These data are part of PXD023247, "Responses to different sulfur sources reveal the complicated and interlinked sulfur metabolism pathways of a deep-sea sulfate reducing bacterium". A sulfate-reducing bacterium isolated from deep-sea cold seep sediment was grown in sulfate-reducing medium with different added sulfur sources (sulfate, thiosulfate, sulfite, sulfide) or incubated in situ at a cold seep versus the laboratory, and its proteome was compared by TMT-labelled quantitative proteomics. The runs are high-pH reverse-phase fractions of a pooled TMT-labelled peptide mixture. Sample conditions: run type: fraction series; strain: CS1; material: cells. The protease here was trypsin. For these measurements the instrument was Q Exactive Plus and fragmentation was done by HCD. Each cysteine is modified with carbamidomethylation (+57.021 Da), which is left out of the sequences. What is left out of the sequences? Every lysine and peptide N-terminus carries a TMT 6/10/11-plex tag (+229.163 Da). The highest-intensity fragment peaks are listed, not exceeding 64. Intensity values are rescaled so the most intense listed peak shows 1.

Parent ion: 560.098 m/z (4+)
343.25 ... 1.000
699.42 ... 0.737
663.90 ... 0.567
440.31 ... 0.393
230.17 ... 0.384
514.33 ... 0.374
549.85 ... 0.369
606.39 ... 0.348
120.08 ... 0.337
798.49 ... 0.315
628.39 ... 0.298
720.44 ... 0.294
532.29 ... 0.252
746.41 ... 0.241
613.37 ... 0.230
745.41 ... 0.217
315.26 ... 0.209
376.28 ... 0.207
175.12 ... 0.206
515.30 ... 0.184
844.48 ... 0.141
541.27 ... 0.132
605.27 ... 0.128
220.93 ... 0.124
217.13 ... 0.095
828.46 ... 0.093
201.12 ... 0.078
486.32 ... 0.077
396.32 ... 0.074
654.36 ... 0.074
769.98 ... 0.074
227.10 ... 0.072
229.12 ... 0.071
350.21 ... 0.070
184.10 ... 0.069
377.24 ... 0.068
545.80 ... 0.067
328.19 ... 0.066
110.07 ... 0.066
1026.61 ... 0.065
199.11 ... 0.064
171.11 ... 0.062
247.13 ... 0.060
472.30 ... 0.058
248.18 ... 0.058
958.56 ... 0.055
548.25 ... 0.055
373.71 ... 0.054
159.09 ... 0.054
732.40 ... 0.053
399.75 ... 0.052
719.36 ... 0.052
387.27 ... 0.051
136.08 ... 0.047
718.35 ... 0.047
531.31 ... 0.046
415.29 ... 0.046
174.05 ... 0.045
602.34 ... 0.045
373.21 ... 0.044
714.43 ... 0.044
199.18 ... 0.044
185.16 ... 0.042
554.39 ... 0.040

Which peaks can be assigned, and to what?
171.11  int(AV)
175.12  y1
199.11  int(PE-CO)
201.12  int(DL-CO)
227.10  int(PE)
229.12  int(DL)
230.17  whole tag
328.19  int(VLD)
387.27  y3
415.29  int(GK)
486.32  int(AGK)
514.33  y7++
515.30  b3
549.85  y8++
606.39  y9++
613.37  y5
628.39  b4
663.90  y10++
699.42  b5
720.44  y11++
769.98  y12++
798.49  b6
1026.61  b8

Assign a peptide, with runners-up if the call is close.
VADLAVLDLAGKPELVR
Probability: 99%
Next best: nothing close

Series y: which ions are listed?
y1, y3, y5, y7, y8, y9, y10, y11 and y12.

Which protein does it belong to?
DNA mismatch repair protein MutS (mutS, A0A6P1ZJL9), residues 219 to 235.

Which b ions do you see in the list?
b3, b4, b5, b6 and b8.

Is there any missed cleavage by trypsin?
Missed cleavages: none.